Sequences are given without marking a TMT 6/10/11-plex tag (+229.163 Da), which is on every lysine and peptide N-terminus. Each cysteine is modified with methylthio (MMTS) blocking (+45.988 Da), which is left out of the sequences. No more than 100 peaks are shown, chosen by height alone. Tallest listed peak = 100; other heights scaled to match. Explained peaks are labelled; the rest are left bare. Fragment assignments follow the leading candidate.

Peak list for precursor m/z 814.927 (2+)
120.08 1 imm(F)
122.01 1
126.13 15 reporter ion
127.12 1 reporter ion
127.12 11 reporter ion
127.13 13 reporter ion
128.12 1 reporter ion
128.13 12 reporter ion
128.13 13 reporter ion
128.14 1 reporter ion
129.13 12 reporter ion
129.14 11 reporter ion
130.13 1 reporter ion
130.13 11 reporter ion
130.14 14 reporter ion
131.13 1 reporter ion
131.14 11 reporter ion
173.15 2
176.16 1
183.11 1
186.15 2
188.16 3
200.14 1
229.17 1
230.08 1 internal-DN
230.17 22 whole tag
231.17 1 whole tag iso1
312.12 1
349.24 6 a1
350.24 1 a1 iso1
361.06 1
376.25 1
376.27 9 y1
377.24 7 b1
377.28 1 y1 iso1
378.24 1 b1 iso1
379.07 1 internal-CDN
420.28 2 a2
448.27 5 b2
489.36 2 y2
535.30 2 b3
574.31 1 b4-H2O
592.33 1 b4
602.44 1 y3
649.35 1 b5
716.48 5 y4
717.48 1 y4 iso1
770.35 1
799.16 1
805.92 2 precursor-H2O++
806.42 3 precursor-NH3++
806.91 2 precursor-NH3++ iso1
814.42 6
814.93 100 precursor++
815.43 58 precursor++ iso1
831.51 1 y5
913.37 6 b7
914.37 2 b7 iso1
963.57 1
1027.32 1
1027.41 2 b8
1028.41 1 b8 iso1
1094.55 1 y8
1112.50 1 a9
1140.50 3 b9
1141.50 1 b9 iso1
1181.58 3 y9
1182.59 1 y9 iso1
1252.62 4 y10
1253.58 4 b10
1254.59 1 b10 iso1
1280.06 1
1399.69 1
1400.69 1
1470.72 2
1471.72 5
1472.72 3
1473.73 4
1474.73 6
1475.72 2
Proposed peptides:
- FASGGCDNLIK (prob. 0.99)
Modifications: only the fixed ones; Molecular formula: C65[13C]8H119N15[15N]2O20S2; Monoisotopic mass: 1627.8468 Da; Backbone bonds with an ion: 10 of 10; Residues whose order the peaks leave open: none

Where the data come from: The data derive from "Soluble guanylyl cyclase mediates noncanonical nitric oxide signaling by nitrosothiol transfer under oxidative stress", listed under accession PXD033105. Species in the dataset: Mus musculus and Rattus norvegicus. Digestion enzyme: trypsin. The experiment used Q Exactive HF as its mass spectrometer.